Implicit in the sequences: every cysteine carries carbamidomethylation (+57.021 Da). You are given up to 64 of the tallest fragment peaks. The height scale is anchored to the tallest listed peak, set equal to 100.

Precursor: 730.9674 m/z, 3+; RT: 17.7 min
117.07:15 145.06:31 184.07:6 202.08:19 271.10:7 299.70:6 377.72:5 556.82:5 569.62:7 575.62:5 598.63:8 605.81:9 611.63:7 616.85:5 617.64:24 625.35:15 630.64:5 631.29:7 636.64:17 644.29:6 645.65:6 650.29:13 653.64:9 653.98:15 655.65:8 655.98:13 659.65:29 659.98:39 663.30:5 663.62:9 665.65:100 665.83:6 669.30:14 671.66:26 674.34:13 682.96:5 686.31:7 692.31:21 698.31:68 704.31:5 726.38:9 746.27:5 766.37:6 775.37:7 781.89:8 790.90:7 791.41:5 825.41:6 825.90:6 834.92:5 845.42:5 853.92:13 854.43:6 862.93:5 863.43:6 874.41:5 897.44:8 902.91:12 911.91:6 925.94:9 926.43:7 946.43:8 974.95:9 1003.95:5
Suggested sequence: SGGSGS[+79.9663]ESDHTTRSS[+79.9663]LRGPR, probability 0.25; alternatively SGGSGS[+79.9663]ESDHTTRS[+79.9663]SLRGPR, probability 0.20; alternatively SGGS[+79.9663]GSESDHTTRSS[+79.9663]LRGPR, probability 0.15; alternatively SGGS[+79.9663]GSESDHTTRS[+79.9663]SLRGPR, probability 0.10
Neutral mass: 2189.880 Da
Annotation (top candidate): a2 = 117.07 | b2 = 145.06 | b3-H2O = 184.07 | b3 = 202.08 | b4-H2O = 271.10 | y5²⁺ = 299.70 | y7-H3PO4²⁺ = 377.72 | y10-H3PO4²⁺ = 556.82 | y10²⁺ = 605.81 | y11-H3PO4²⁺ = 625.35 | y11-NH3²⁺ = 665.83 | y11²⁺ = 674.34 | precursor-H3PO4³⁺ = 698.31 | y13-H3PO4²⁺ = 726.38 | b9-H3PO4 = 746.27 | y13-H2O²⁺ = 766.37 | y13²⁺ = 775.37 | y14-H3PO4²⁺ = 790.90 | y15-H3PO4²⁺ = 874.41 | y16-H3PO4²⁺ = 902.91 | y17-H3PO4²⁺ = 946.43 | y18-H3PO4²⁺ = 974.95

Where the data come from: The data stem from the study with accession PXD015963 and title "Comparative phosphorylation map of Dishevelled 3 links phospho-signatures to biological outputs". Species sampled: Homo sapiens. Sample conditions: strain: HEK293T; material: cells, anti-FLAG immunoprecipitate (DVL3 gel band); genotype: FLAG-DVL3 overexpression; treatment: NEK2 co-expression; extract: TiO2 phosphopeptide enrichment. Peptides were generated by digestion with trypsin. The instrument was LTQ Orbitrap Elite, and the fragmentation method was HCD.